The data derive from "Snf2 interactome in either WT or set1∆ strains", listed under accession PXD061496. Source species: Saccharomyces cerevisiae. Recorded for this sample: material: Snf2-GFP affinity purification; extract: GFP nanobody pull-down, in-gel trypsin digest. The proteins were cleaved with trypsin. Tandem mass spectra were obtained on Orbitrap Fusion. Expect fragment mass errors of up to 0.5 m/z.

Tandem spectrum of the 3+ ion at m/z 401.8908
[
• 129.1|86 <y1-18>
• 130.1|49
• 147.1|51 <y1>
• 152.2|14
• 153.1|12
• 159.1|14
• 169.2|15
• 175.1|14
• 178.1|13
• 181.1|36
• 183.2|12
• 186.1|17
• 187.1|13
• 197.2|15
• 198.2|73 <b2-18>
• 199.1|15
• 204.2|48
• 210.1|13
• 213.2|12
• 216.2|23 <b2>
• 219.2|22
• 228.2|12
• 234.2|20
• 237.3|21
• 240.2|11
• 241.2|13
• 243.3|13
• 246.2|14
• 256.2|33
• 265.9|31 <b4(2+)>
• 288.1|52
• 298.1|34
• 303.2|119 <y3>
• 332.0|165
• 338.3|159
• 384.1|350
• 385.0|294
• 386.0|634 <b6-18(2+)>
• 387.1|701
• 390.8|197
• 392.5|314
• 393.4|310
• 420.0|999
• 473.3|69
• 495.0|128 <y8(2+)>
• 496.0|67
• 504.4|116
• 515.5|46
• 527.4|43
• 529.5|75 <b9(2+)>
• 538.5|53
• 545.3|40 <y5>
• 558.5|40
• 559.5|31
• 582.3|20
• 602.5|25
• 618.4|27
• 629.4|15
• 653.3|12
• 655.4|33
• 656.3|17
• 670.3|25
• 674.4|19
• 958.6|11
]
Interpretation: SKKE[Carbamidomethyl]EELGVK - 40%; alternatively SKK[Carbamidomethyl]EEELGVK - 15%; alternatively SKKEE[Carbamidomethyl]ELGVK - 15%
Neutral mass: 1202.651 Da